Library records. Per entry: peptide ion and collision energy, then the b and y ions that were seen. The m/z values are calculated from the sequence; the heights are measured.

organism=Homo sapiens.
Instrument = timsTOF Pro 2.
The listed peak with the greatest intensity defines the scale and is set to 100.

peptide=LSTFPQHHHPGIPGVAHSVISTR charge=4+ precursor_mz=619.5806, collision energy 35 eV
182.103 = 4.3 = y3++
363.199 = 36.5 = y3
400.225 = 26.5 = y7++
435.743 = 60.2 = y8++
476.283 = 44.6 = y4
513.788 = 52.1 = y10++
562.315 = 95.3 = y11++
575.351 = 82.5 = y5
618.857 = 47.9 = y12++
620.305 = 36.5 = b11++
662.383 = 100.0 = y6
676.847 = 4.3 = b12++
695.894 = 55.5 = y14++
725.373 = 15.2 = b13++
753.884 = 41.7 = b14++
764.423 = 53.6 = y15++
799.442 = 60.2 = y7
803.418 = 23.7 = b15++
811.410 = 15.6 = b7
838.936 = 62.1 = b16++
870.479 = 27.0 = y8
901.482 = 40.3 = y17++
969.548 = 40.3 = y9
1014.038 = 37.0 = y19++
1026.569 = 35.5 = y10
1123.622 = 72.0 = y11
1390.780 = 19.9 = y14

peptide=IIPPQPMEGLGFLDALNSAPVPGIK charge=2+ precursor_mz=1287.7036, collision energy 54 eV
414.271 = 100.0 = y4
421.281 = 53.2 = b4
549.340 = 64.9 = b5
610.392 = 56.4 = y6
681.429 = 45.8 = y7
768.461 = 45.8 = y8
882.504 = 64.9 = y9
1181.652 = 58.5 = y12

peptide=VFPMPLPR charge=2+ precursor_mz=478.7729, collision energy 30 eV
272.172 = 28.8 = y2
482.309 = 68.6 = y4
613.349 = 39.7 = y5
685.374 = 15.0 = b6
710.402 = 100.0 = y6
857.470 = 30.7 = y7

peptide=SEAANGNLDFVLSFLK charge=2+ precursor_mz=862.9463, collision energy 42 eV
260.197 = 33.3 = y2
288.119 = 40.6 = b3
359.156 = 34.9 = b4
407.265 = 55.7 = y3
473.199 = 39.1 = b5
494.297 = 11.5 = y4
530.221 = 11.5 = b6
607.381 = 40.6 = y5
644.263 = 33.3 = b7
706.450 = 46.9 = y6
757.348 = 56.2 = b8
853.518 = 100.0 = y7
872.374 = 46.9 = b9
968.545 = 92.2 = y8
1019.443 = 31.2 = b10
1081.629 = 11.5 = y9
1195.672 = 38.5 = y10
1252.694 = 51.0 = y11
1366.737 = 60.4 = y12
1437.774 = 23.4 = y13
1508.811 = 23.4 = y14
1578.780 = 6.2 = b15

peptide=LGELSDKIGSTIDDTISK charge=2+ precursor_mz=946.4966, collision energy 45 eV
413.239 = 69.2 = b4
448.277 = 100.0 = y4
563.304 = 49.0 = y5
615.298 = 74.0 = b6
743.393 = 60.6 = b7
791.415 = 11.5 = y7
856.477 = 52.9 = b8
892.462 = 58.6 = y8
979.494 = 34.6 = y9
1000.531 = 70.2 = b10
1036.516 = 86.5 = y10
1277.695 = 73.1 = y12

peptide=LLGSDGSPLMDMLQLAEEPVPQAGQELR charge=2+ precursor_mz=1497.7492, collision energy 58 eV
417.246 = 33.9 = y3
602.326 = 45.3 = y5
630.309 = 46.5 = b7
673.363 = 41.7 = y6
801.421 = 45.7 = y7
840.446 = 3.5 = b9
898.474 = 100.0 = y8
1086.514 = 20.5 = b11
1094.595 = 28.7 = y10
1223.638 = 20.9 = y11
1352.680 = 11.8 = y12
1423.718 = 4.3 = y13
1458.697 = 32.3 = b14
1536.802 = 19.3 = y14
1642.818 = 23.2 = b16
1664.860 = 11.8 = y15

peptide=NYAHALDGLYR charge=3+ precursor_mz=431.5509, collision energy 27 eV
254.648 = 46.5 = y4++
338.182 = 50.0 = y2
451.266 = 23.3 = y3
472.751 = 55.8 = y8++
486.210 = 39.1 = b4
508.270 = 93.8 = y9++
508.288 = 100.0 = y4
623.315 = 62.8 = y5
736.399 = 34.9 = y6
807.436 = 67.0 = y7
944.495 = 34.5 = y8
955.463 = 20.5 = b9

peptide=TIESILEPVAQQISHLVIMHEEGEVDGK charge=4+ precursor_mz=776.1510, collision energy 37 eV
344.182 = 98.2 = b3
431.214 = 87.5 = b4
500.223 = 82.1 = y9++
544.298 = 100.0 = b5
547.272 = 14.3 = y5
622.285 = 46.4 = y11++
786.424 = 31.5 = b7
796.891 = 41.7 = y14++
840.406 = 72.6 = y15++
896.949 = 67.3 = y16++
960.978 = 70.8 = y17++
999.438 = 27.4 = y9
1025.007 = 65.5 = y18++
1052.080 = 38.1 = b19++
1060.526 = 64.9 = y19++
1110.060 = 28.6 = y20++
1158.586 = 52.4 = y21++
1223.108 = 41.7 = y22++
1243.562 = 46.4 = y11
1279.650 = 41.7 = y23++
1379.708 = 75.6 = y25++

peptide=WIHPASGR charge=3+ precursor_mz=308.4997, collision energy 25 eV
232.140 = 12.7 = y2
319.172 = 8.5 = y3
390.210 = 26.0 = y4
437.230 = 6.1 = b3
487.262 = 100.0 = y5
534.282 = 0.9 = b4
624.321 = 4.4 = y6

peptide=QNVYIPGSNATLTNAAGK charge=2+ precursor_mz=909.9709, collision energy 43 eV
243.109 = 32.6 = b2
275.171 = 66.7 = y3
342.177 = 100.0 = b3
460.251 = 62.8 = y5
505.241 = 68.2 = b4
618.325 = 35.7 = b5
960.511 = 38.0 = y10
1201.617 = 50.4 = y13

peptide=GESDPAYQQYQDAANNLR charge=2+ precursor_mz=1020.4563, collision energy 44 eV
389.130 = 64.1 = b4
402.246 = 53.5 = y3
486.183 = 36.6 = b5
516.289 = 57.8 = y4
557.220 = 66.2 = b6
587.326 = 54.2 = y5
658.363 = 40.1 = y6
720.284 = 100.0 = b7
773.390 = 40.1 = y7
848.342 = 61.3 = b8
901.449 = 68.3 = y8
976.401 = 18.3 = b9
1064.512 = 56.3 = y9
1139.464 = 44.4 = b10
1192.571 = 69.7 = y10
1267.523 = 55.6 = b11
1320.629 = 29.6 = y11
1382.550 = 28.2 = b12
1453.587 = 26.0 = b13
1524.624 = 38.7 = b14
1554.729 = 31.0 = y13
1651.782 = 6.3 = y14